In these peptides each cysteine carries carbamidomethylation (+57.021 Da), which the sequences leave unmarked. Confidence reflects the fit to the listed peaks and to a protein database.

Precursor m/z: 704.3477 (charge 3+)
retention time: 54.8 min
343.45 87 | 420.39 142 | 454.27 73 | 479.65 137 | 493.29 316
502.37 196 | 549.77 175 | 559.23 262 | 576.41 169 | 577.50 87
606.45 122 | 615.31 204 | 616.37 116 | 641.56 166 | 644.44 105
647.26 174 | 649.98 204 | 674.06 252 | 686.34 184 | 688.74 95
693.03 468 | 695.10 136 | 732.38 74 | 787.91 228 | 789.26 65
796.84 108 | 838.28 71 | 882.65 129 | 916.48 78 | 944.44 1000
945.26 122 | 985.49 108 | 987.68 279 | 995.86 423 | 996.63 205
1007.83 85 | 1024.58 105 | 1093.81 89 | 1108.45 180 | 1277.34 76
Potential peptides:
1) HSPNSLETHLLSFEVNMR [0.99]
Calculated mass: 2110.0266 Da; Precursor error: -2.5 ppm; Intensity explained: 42%; Backbone bonds with an ion: 7 of 17; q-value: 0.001; Observed mass: 2110.021 Da
Peaks accounted for:
944.44	y16^2
995.86	y8
987.68	y17^2
559.23	b10^2
674.06	y11^2
649.98	b12-H2O^2
502.37	b9^2 or y4-NH3
420.39	y3
882.65	y7
606.45	b11-H2O^2
732.38	b13^2

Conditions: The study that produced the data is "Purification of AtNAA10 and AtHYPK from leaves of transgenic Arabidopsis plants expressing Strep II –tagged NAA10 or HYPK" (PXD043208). Sample origin: Arabidopsis thaliana. Sample conditions: material: leaf; time: 6 weeks after germination; medium: soil, short-day; extract: Strep-Tactin XT affinity pull-down eluate. Digestion was done with trypsin. Setup: Q Exactive HF, CID. Expect fragment mass errors of up to 0.5 m/z.